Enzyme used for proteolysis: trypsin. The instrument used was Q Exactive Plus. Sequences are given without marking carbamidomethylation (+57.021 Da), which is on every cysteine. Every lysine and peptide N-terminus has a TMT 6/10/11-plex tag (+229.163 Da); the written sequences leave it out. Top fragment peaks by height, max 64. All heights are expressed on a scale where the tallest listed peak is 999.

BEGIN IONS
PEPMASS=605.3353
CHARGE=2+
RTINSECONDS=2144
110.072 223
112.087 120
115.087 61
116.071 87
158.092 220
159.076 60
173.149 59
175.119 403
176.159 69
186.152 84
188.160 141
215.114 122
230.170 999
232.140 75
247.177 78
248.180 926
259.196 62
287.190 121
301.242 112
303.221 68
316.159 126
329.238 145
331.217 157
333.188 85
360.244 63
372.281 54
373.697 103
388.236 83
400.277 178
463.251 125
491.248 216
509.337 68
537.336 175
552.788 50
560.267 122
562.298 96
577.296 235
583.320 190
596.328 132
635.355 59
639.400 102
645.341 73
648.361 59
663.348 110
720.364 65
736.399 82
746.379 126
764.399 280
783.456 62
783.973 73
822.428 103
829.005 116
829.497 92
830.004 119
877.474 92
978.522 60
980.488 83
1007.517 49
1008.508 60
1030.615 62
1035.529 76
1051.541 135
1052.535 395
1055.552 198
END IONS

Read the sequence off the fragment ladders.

Taking the precursor at m/z 605.3353 with its charge of 2+, we get a neutral mass of 1208.656 Da.

y ladder as read from the C-terminus, with water plus a proton (19.018) as the base:
y1 175.119: +156.101 = R
y2 232.140: +57.021 = G
y3 333.188: +101.048 = T
y? 648.361: +315.173 = an unread stretch
y? 822.428: +174.067 = a mass that would fit S + S
End of the y ladder to MH+: 387.24 = a gap that may be A + S, or G + T, after taking off the terminal +229.16 (this step gives no order)

We read the b series from the N-terminus, starting from a proton (1.007):
b1 287.190: +286.183 = G with the terminal +229.16
b2 388.236: +101.046 = T
b4 562.298: +174.062 = a mass that would fit S + S
b5 663.348: +101.050 = T
b6 764.399: +101.051 = T
b7 877.474: +113.075 = L/I
b8 978.522: +101.048 = T
Gap from the last b ion to MH+ - H2O: 213.13 = a gap that may be G + R, or N + V (this step gives no order)

Reading, N- to C-terminus: GT[174.062 Da]TTLTGR (unresolved stretches are given as masses). Leu and Ile weigh the same, so both are written L.

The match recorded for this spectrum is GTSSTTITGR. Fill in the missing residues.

Gap 174.062 -> SS (174.064)
The peptide's calculated mass is 1208.656 Da.

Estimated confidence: 99%
Fragment assignments:
112.087,R-17 immonium
158.092,y1-17
175.119,y1
215.114,y2-17
230.170,whole tag
232.140,y2
259.196,a1
287.190,b1
316.159,y3-17
333.188,y3
360.244,a2
388.236,b2
562.298,b4
596.328,p-18^2
635.355,a5
645.341,b5-18
648.361,y6
663.348,b5
736.399,a6
746.379,b6-18
764.399,b6
822.428,y8
877.474,b7
978.522,b8